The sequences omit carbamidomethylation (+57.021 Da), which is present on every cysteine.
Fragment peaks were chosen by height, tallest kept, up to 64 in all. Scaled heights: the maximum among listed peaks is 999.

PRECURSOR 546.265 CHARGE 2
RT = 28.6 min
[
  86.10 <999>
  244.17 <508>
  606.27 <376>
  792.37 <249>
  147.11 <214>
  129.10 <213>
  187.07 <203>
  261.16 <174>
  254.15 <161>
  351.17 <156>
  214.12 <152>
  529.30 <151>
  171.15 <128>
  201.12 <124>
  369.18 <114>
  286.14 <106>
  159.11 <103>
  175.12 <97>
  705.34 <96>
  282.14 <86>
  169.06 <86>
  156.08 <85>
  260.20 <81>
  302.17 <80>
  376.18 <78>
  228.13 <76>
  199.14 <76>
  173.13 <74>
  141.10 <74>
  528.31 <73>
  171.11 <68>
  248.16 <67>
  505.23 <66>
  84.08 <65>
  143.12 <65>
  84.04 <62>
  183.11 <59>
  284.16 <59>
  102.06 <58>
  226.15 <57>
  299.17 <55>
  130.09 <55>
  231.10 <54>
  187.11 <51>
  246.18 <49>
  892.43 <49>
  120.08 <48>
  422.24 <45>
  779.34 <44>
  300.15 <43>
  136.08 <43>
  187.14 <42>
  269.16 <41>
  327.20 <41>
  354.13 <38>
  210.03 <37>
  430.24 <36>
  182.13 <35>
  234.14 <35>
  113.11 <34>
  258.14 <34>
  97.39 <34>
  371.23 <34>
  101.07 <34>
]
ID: EGISVTEDNK
Confidence: 99%
Formula: C44H74N12O20
Calculated mass: 1090.5142 Da
Explained intensity: 57%
Cleavages seen: 8 of 9
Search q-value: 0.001
Protein's organism: Porites lobata
Neutral mass: 1090.515 Da
Order not shown by the fragments: E1-G2
Fragment ions: 147.11 y1, 261.16 y2, 376.18 y3, 505.23 y4, 606.27 y5, 705.34 y6, 792.37 y7, 187.07 b2, 300.15 b3, 129.10 y1-H2O, 130.09 y1-NH3, 169.06 b2-H2O, 282.14 b3-H2O, 369.18 b4-H2O, 102.06 a1, 143.12 int GI-CO, 159.11 int SV-CO, 171.11 int GI, 173.13 int IS-CO, 183.11 int IS-H2O, 187.11 int SV, 201.12 int IS, 231.10 int TE, 258.14 int GIS, 84.04 E-H2O immonium, 84.08 K-NH3 immonium, 86.10 L/I immonium

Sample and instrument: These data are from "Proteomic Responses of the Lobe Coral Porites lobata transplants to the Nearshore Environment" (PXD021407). The sample originates from Porites lobata. Experimental condition: material: coral fragment; extract: host S9 post-mitochondrial protein fraction, tryptic digest. The digesting enzyme was trypsin. MS instrument: Q Exactive | fragmentation: HCD.